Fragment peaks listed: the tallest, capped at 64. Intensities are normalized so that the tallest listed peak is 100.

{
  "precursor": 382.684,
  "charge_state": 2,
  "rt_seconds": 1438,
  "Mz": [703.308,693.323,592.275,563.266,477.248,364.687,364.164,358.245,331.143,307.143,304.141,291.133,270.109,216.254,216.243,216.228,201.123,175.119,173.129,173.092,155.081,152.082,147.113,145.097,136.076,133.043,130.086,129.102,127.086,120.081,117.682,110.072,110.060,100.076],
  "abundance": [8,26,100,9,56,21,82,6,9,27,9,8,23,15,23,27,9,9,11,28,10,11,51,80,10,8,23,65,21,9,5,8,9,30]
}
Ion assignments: 147.113 [y1+]; 307.143 [y2+]; 364.164 [y3+]; 477.248 [y4+]; 592.275 [y5+]; 693.323 [y6+]; 173.092 [b2+]; 129.102 [y1-H2O+]; 130.086 [y1-NH3+]; 155.081 [b2-H2O+]; 270.109 [b3-H2O+]; 145.097 [a2+]; 331.143 [LGC(+57.02) internal]; 133.043 [C(cam) immonium]
Rank 1: ATDLGC(+57.02)K, very high, 99%
Calculated monoisotopic mass: 763.3534 Da | Explained intensity: 69% | Cleavages seen: 6 of 6 | Measured neutral mass: 763.353 Da | Residues the ladder does not order: none

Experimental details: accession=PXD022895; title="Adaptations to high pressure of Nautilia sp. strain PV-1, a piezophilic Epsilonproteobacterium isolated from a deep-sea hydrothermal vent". The specimen is from Nautilia sp. PV-1. Experimental condition: strain: PV-1; material: cells; genome: NZ_CP026530. Peptides were produced with trypsin as the protease. Instrument used: Q Exactive HF.